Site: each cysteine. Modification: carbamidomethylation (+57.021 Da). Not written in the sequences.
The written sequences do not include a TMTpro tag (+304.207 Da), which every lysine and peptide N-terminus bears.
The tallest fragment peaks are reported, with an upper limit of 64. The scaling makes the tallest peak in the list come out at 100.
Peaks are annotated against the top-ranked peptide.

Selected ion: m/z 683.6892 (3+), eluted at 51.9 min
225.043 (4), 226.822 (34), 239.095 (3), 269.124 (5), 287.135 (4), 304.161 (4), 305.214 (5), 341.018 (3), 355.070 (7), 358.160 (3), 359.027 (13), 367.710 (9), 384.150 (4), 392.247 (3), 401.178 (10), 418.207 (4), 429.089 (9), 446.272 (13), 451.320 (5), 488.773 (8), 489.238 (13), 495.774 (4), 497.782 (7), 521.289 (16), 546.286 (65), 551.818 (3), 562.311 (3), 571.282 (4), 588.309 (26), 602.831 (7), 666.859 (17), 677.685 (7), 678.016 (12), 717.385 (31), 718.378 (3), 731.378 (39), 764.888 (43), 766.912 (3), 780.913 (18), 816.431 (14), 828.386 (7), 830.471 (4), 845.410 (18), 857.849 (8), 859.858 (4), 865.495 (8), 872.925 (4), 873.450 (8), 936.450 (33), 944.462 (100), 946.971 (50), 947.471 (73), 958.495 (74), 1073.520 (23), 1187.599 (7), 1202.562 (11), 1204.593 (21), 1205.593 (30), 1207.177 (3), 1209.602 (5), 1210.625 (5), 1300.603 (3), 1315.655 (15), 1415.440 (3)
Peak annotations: 287.135 -> y2-NH3; 304.161 -> y2; 305.214 -> intact tag; 358.160 -> internal IED; 367.710 -> b4(2+); 392.247 -> b1; 401.178 -> y3-NH3; 418.207 -> y3; 488.773 -> b6(2+); 489.238 -> y4; 521.289 -> b2; 546.286 -> b7(2+); 571.282 -> y5-NH3; 588.309 -> y5; 602.831 -> b8(2+); 666.859 -> b9(2+); 677.685 -> precursor-H2O(3+); 678.016 -> precursor-NH3(3+); 717.385 -> b4-NH3; 731.378 -> b10(2+); 764.888 -> y13(2+); 780.913 -> b11(2+); 816.431 -> b12(2+); 828.386 -> y7-NH3; 830.471 -> b5-NH3; 845.410 -> y7; 873.450 -> b13(2+); 958.495 -> y8; 1073.520 -> y9; 1202.562 -> y10; 1315.655 -> y11
Call: SEGRIEDLQEVANER - 0.99
Modifications: only the fixed ones | Monoisotopic mass: 2048.0459 Da | Mass error: -0.1 ppm | Share of listed intensity explained: 52% | Source protein: Ribonuclease Y 2 (rny2, Q6ML54) | Position in protein: 78-92 | Protein's organism: Bdellovibrio bacteriovorus | Precursor neutral mass: 2048.046 Da

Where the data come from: Taxonomy: Bdellovibrio bacteriovorus HD100. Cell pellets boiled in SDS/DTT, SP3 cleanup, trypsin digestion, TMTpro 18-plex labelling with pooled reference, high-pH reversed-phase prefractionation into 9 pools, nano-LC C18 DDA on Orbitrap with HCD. Recorded for this sample: strain: HD100 and K-12 MG1655; material: cell pellet; genotype: wild type; medium: Ca/HEPES buffer. Proteolytic enzyme: trypsin. Note that the instrument was Orbitrap Fusion Lumos.